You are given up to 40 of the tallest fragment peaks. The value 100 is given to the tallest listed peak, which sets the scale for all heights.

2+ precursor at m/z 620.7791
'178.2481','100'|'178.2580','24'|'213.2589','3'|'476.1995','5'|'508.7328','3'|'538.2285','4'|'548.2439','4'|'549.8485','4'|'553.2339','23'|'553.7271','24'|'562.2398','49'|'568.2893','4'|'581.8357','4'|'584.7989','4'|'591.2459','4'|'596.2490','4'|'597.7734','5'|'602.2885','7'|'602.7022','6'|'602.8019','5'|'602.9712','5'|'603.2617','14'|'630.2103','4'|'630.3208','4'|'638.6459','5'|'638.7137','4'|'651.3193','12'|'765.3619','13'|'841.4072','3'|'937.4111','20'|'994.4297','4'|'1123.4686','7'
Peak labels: y5 (476.1995), b4 (538.2285), b5 (651.3193), b6 (765.3619), b8 (937.4111), b9 (994.4297), b10 (1123.4686), b10(2+) (562.2398), b10-H2O(2+) (553.2339), b10-NH3(2+) (553.7271)
Potential peptides:
1) KM[Oxidation]FDLNGDGEV - almost certain
Elemental formula: C52H81N13O20S
Calculated monoisotopic mass: 1239.5442 Da
Explained intensity: 42%
Bond coverage: 6 of 10
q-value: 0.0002
Protein match: Calcium uptake protein 1, mitochondrial (MICU1, Q9BPX6)
Position in protein: 228-238
Stretches of unproven order: K1-D4, G7-D8

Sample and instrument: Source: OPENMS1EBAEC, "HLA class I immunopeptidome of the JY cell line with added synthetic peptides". The sample is from Homo sapiens. Experimental condition: strain: JY cell line. Prep note: protease digestion skipped. The fragmentation method was CID.